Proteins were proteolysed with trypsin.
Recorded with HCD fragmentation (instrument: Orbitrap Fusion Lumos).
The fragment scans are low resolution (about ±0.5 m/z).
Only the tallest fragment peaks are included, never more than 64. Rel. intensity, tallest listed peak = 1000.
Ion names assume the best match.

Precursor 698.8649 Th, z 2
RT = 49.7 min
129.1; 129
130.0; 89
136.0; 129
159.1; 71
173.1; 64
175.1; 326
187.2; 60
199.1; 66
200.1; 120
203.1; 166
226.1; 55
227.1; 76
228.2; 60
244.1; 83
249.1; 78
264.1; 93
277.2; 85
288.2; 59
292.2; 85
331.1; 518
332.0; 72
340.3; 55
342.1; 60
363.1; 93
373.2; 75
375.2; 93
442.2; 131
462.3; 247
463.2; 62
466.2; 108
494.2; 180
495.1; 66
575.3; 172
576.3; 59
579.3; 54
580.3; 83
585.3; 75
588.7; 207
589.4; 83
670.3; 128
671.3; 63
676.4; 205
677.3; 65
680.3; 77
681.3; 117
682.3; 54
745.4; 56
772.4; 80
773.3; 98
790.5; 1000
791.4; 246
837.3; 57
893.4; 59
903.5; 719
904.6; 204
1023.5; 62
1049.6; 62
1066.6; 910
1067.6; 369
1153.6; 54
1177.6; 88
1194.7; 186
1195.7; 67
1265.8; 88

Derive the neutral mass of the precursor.
1395.715 Da, calculated as (m/z − 1.00728) × 2.

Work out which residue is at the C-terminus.
Arginine (R).

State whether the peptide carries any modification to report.
Nope.

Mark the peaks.
* 136.0 = immonium Y
* 175.1 = y1 or a2
* 203.1 = b2
* 288.2 = y2
* 331.1 = b3
* 375.2 = y3
* 462.3 = y4
* 463.2 = y4 M+1
* 466.2 = a4
* 494.2 = b4
* 495.1 = b4 M+1
* 575.3 = y5
* 576.3 = y5 M+1
* 579.3 = a5
* 676.4 = y6
* 677.3 = y6 M+1
* 772.4 = y7-H2O
* 773.3 = y7-NH3
* 790.5 = y7
* 791.4 = y7 M+1
* 903.5 = y8
* 904.6 = y8 M+1
* 1049.6 = y9-NH3
* 1066.6 = y9
* 1067.6 = y9 M+1
* 1177.6 = y10-NH3
* 1194.7 = y10
* 1195.7 = y10 M+1
* 1265.8 = y11

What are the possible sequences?
MAQYINTISSLR (prob. 0.99)

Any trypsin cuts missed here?
The peptide contains none.